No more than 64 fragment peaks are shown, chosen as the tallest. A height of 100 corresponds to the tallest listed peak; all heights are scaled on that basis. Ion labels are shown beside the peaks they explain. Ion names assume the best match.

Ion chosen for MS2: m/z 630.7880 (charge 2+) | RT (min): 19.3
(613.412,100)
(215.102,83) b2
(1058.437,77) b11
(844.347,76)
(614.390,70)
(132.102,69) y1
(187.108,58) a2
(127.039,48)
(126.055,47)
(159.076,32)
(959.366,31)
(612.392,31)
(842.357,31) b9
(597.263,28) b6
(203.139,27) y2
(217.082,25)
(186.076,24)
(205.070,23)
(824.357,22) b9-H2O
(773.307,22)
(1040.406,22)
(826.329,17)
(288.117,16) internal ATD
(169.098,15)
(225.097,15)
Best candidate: VDASSHSSATDAL
Confidence: 0.90
Could also be: none in contention
Molecular formula: C50H81N15O23
Monoisotopic mass: 1259.5630 Da
Precursor mass error: -1.2 ppm
Intensity explained: 41%
Cleavages seen: 5 of 12
Source protein: Glycosyl hydrolase, putative (AFUA_2G00680, Q4WIT8)
Protein positions: 356-368

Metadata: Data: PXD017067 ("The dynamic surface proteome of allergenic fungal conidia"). Recorded for this sample: material: resting conidia. The peptides result from digestion with trypsin. Instrument of acquisition: Q Exactive.